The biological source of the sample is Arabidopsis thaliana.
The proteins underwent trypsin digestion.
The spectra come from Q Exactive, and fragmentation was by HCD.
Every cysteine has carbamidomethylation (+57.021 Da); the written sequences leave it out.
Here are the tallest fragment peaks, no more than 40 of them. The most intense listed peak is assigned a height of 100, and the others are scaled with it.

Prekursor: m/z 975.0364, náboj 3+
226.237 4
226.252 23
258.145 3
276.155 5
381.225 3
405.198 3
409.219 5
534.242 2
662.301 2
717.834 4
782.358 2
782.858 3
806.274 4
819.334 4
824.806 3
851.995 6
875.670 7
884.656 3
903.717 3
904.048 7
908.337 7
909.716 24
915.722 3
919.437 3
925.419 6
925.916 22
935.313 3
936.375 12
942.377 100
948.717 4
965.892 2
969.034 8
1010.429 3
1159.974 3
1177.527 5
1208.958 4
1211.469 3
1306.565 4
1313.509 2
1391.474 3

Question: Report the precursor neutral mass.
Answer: From (m/z − 1.00728) × 3 we get 2922.087 Da.

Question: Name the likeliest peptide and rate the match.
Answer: SLAHS[Phospho]DDES[Phospho]EEEKEEEEKQEEEK [firm, 98%]

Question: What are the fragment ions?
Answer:
m/z 258.145: y2-H2O
m/z 276.155: y2
m/z 381.225: a4
m/z 405.198: y3
m/z 409.219: b4
m/z 534.242: y4
m/z 662.301: y5
m/z 717.834: y11²⁺
m/z 782.358: y12²⁺
m/z 782.858: y12²⁺ M+1
m/z 806.274: b7
m/z 824.806: b14-H3PO4²⁺
m/z 884.656: y20³⁺
m/z 908.337: y21³⁺
m/z 919.437: y7
m/z 935.313: b8
m/z 942.377: precursor-H3PO4³⁺
m/z 969.034: precursor-H2O³⁺
m/z 1010.429: y16-H3PO4²⁺
m/z 1177.527: y9
m/z 1208.958: y19-H3PO4²⁺
m/z 1306.565: y10
m/z 1391.474: b12-H3PO4